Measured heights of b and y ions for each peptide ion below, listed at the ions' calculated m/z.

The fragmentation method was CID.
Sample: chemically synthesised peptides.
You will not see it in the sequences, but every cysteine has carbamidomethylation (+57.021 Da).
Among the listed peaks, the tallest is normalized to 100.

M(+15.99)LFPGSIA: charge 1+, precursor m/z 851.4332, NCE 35
408.195 (10) b3
444.245 (100) y5
562.269 (3) b5
591.314 (24) y6
649.301 (10) b6
762.385 (61) b7

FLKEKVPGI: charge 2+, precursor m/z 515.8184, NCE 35
189.123 (2) y2
261.160 (11) b2
286.176 (100) y3
385.245 (85) y4
389.255 (4) b3
421.760 (8) b7(2+)
442.284 (22) y8(2+)
450.271 (8) b8(2+)
518.297 (2) b4
642.382 (35) y6
646.392 (14) b5
745.461 (82) b6
770.477 (60) y7
883.561 (2) y8
899.535 (1) b8

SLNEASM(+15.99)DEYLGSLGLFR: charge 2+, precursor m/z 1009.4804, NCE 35
315.166 (3) b3
322.187 (11) y2
435.271 (7) y3
444.209 (2) b4
492.293 (50) y4
515.246 (4) b5
602.278 (2) b6
605.377 (26) y5
692.409 (24) y6
749.430 (100) y7
752.361 (1) y13(2+)
787.880 (2) y14(2+)
852.401 (3) y15(2+)
862.515 (41) y8
864.340 (10) b8
909.422 (14) y16(2+)
965.964 (4) y17(2+)
993.383 (11) b9
1025.578 (22) y9
1154.620 (10) y10
1156.446 (18) b10
1269.530 (43) b11
1326.552 (8) b12
1413.584 (10) b13
1416.683 (11) y12
1503.715 (29) y13
1526.668 (11) b14
1574.752 (9) y14
1583.689 (4) b15
1696.773 (8) b16
1703.795 (2) y15
1843.842 (5) b17

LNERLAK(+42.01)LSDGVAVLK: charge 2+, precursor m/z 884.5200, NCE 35
260.197 (8) y2
357.177 (1) b3
359.265 (10) y3
394.729 (5) y8(2+)
430.302 (26) y4
451.271 (2) y9(2+)
490.798 (3) b8(2+)
513.278 (8) b4
529.371 (8) y5
571.843 (3) y11(2+)
586.392 (78) y6
591.828 (7) b10(2+)
620.338 (17) b11(2+)
626.362 (6) b5
669.872 (11) b12(2+)
697.399 (24) b6
701.419 (7) y7
705.391 (21) b13(2+)
706.435 (21) y13(2+)
754.925 (23) b14(2+)
770.956 (14) y14(2+)
788.451 (18) y8
811.467 (10) b15(2+)
827.978 (12) y15(2+)
867.505 (62) b7
901.535 (8) y9
980.589 (33) b8
1067.621 (9) b9
1071.641 (8) y10
1142.678 (4) y11
1182.648 (100) b10
1239.669 (9) b11
1255.762 (4) y12
1338.738 (26) b12
1409.775 (18) b13
1411.863 (3) y13
1508.843 (39) b14
1540.906 (2) y14
1621.927 (19) b15